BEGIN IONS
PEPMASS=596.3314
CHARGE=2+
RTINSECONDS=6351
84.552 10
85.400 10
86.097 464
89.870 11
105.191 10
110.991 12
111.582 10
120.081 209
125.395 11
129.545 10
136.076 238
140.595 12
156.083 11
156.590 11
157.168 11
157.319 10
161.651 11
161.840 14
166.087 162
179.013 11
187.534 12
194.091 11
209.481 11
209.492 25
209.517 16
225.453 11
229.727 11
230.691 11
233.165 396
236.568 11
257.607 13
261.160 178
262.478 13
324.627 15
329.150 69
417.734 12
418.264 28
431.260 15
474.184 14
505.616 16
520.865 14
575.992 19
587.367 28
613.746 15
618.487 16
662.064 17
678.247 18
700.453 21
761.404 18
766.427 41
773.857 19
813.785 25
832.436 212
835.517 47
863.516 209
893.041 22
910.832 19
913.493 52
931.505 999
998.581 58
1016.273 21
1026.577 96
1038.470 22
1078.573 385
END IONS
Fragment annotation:
* 931.51 = y7
* 86.10 = L/I immonium
* 233.17 = a2
* 1078.57 = y8
* 136.08 = Y immonium
* 832.44 = y6
* 120.08 = F immonium
* 863.52 = b7
* 261.16 = b2
* 166.09 = y1
* 1026.58 = b8
* 329.15 = y2
* 998.58 = a8
* 835.52 = a7
* 587.37 = b5
* 700.45 = b6
* 761.40 = y5
Peptide call: IFVARLYYF 99%
Chemical formula: C62H86N12O12 | Theoretical neutral mass: 1190.6488 Da | Bond coverage: 8 of 8 | Organism: Homo sapiens | Residues the ladder does not order: none

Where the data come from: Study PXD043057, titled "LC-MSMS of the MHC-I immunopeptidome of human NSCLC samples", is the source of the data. The analysed material came from Homo sapiens. Conditions of this sample: material: lung tumor tissue; clinical group: non-small cell lung carcinoma; extract: MHC class I immunoprecipitation (W6/32), eluted peptides. Undigested sample; no protease applied. The instrument in this experiment was orbitrap.